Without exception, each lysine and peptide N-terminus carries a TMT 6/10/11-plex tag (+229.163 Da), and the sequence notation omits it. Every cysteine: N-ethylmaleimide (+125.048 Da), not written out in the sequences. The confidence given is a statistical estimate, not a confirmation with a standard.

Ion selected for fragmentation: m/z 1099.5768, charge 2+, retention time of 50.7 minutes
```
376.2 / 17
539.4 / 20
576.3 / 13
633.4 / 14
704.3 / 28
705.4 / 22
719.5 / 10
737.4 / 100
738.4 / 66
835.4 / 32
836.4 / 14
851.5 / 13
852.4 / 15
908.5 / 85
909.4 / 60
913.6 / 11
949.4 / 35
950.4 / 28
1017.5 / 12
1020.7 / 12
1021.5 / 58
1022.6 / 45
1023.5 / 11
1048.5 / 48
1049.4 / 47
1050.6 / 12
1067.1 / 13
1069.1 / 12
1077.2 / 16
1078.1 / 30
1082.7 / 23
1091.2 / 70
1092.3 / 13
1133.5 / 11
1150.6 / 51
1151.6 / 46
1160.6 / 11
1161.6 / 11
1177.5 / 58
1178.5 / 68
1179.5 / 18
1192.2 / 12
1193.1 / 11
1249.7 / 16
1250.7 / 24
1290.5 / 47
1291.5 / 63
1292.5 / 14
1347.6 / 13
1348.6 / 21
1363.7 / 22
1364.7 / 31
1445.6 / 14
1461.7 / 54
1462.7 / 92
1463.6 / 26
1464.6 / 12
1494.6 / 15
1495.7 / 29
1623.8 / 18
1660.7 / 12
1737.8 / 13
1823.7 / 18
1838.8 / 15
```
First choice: MTNGAMNVEIGNPTYK 99%
Molecular formula: C89[13C]8H158N22[15N]2O29S2 | Theoretical neutral mass: 2197.1277 Da | Backbone bonds with an ion: 12 of 15 | From protein: Prolow-density lipoprotein receptor-related protein 1 (Lrp1, Q91ZX7) | Protein's organism: Mus musculus | Measured neutral mass: 2197.139 Da | Order not fixed by the main ion series: M1-N3, P13-T14
Assignments:
```
376.2 / 17 <y1>
539.4 / 20 <y2>
576.3 / 13 <b3>
633.4 / 14 <b4>
704.3 / 28 <b5>
705.4 / 22 <unknown>
719.5 / 10 <unknown>
737.4 / 100 <y4>
738.4 / 66 <unknown>
835.4 / 32 <b6>
836.4 / 14 <b6 iso1>
851.5 / 13 <y5>
852.4 / 15 <unknown>
908.5 / 85 <y6>
909.4 / 60 <y6 iso1>
913.6 / 11 <unknown>
949.4 / 35 <b7>
950.4 / 28 <unknown>
1017.5 / 12 <unknown>
1020.7 / 12 <unknown>
1021.5 / 58 <y7>
1022.6 / 45 <y7 iso1>
1023.5 / 11 <unknown>
1048.5 / 48 <b8>
1049.4 / 47 <unknown>
1050.6 / 12 <unknown>
1067.1 / 13 <unknown>
1069.1 / 12 <unknown>
1077.2 / 16 <unknown>
1078.1 / 30 <unknown>
1082.7 / 23 <unknown>
1091.2 / 70 <unknown>
1092.3 / 13 <unknown>
1133.5 / 11 <y8-NH3>
1150.6 / 51 <y8>
1151.6 / 46 <y8 iso1>
1160.6 / 11 <unknown>
1161.6 / 11 <unknown>
1177.5 / 58 <b9>
1178.5 / 68 <unknown>
1179.5 / 18 <unknown>
1192.2 / 12 <unknown>
1193.1 / 11 <unknown>
1249.7 / 16 <y9>
1250.7 / 24 <unknown>
1290.5 / 47 <b10>
1291.5 / 63 <unknown>
1292.5 / 14 <unknown>
1347.6 / 13 <b11>
1348.6 / 21 <unknown>
1363.7 / 22 <y10>
1364.7 / 31 <unknown>
1445.6 / 14 <unknown>
1461.7 / 54 <b12>
1462.7 / 92 <unknown>
1463.6 / 26 <unknown>
1464.6 / 12 <unknown>
1494.6 / 15 <y11>
1495.7 / 29 <unknown>
1623.8 / 18 <unknown>
1660.7 / 12 <unknown>
1737.8 / 13 <unknown>
1823.7 / 18 <unknown>
1838.8 / 15 <unknown>
```

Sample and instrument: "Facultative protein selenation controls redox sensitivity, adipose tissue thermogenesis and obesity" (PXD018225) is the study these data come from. The sample was obtained from Mus musculus. Tissue homogenized with TCEP and iodoacetamide or NEM alkylation, LysC/trypsin digestion, C18 SPE; nanoLC C18 180 min gradient, data-dependent MS/MS on Orbitrap (Fusion/Velos), some experiments with TMT SPS-MS3 quantitation. Protein digestion was performed with trypsin. MS instrument: LTQ Orbitrap Velos | fragmentation: CID. Fragments were measured at unit resolution, so match them within 0.5 m/z.